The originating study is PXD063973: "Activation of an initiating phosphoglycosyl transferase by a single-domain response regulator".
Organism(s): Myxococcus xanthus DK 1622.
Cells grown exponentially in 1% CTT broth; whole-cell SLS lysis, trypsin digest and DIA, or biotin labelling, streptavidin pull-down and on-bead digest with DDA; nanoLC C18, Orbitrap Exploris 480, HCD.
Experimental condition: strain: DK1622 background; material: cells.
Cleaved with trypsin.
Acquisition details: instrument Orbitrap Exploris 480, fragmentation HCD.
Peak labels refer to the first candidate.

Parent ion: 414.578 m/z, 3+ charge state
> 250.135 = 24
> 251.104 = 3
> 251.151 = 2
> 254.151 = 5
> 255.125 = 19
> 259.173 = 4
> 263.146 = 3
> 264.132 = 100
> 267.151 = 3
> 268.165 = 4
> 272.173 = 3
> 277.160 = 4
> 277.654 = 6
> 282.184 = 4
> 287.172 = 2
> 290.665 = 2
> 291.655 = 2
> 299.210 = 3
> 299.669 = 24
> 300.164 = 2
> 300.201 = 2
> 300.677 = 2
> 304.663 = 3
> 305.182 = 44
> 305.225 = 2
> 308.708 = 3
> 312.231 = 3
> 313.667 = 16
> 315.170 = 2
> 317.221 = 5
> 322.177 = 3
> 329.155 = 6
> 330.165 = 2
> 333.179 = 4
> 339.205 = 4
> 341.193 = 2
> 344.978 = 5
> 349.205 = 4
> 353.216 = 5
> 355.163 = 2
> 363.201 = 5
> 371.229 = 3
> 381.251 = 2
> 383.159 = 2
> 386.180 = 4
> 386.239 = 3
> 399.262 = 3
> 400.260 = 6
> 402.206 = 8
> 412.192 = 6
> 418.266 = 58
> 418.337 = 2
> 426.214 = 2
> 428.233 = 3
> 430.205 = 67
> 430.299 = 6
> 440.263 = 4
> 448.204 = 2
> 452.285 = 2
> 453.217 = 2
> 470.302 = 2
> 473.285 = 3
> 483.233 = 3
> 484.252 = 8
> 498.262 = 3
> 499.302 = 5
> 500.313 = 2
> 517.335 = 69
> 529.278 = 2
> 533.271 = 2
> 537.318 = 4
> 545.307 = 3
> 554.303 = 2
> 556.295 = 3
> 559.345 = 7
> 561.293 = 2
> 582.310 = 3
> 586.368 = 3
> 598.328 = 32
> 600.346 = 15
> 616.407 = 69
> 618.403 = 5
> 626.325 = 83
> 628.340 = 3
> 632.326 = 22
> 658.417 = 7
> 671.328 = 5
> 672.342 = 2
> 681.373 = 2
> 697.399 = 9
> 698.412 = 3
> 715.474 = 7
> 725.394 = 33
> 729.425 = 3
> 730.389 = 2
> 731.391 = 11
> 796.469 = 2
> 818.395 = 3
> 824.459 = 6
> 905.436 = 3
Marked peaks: y3+ +SAK (305.182); y4+ +L (418.266); y5+ +V (517.335); y5++ (259.173); y6+ +V (616.407); y6++ (308.708); y7+ +V (715.474); b3+ +GRD (329.155); b4+ +T (430.205); b5++ +P (264.132); b6+ +V (626.325); b6++ (313.667); b7+ +V (725.394); b7++ (363.201); b8+ +V (824.459); y3-H2O+ (287.172); y4-H2O+ (400.260); y5-NH3+ (500.313); b4-H2O+ (412.192); b5-H2O++ (255.125); b6-H2O++ (304.663); a6+ (598.328); a7+ (697.399); a8+ (796.469); internal VVL (312.231); internal VLSA (371.229); internal VVLS (399.262)
Potential peptides:
- GRDTPVVVLSAK (99%)
Modifications: none
Calculated monoisotopic mass: 1240.7139 Da
Bonds covered: 7 of 11
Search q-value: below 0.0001
From protein: DNA-binding response regulator (MXAN_1349, Q1DCL7)